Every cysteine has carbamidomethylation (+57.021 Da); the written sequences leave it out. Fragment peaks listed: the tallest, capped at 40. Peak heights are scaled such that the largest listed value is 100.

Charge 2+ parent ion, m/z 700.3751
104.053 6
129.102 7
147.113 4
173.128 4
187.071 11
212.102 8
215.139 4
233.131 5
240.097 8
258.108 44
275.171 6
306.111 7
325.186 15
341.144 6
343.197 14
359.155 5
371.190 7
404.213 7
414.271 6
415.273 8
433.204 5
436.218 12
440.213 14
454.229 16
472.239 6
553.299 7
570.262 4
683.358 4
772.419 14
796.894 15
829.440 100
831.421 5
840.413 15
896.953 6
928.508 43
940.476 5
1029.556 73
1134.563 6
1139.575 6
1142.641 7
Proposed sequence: EGAITVGAPTVEGAK
Est. probability: 0.99
Modifications: none | Elemental formula: C60H102N16O22 | Monoisotopic mass: 1398.7355 Da | Bonds covered: 9 of 14 | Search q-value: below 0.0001 | Protein's organism: Bacteroides intestinalis | Precursor neutral mass: 1398.736 Da | Residues whose order the peaks leave open: E1-G2, A8-V11, G13-A14
Peak annotations:
129.102,y1-H2O
147.113,y1
187.071,b2
215.139,internal IT
240.097,b3-H2O
258.108,b3
275.171,y3
325.186,internal VGAP
343.197,a4
371.190,b4
404.213,y4
454.229,b5-H2O
472.239,b5
553.299,b6-H2O
772.419,y8
829.440,y9
928.508,y10
1029.556,y11
1142.641,y12

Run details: Proteins were cut into peptides with trypsin. Spectra were recorded on Orbitrap Exploris 480 using HCD fragmentation.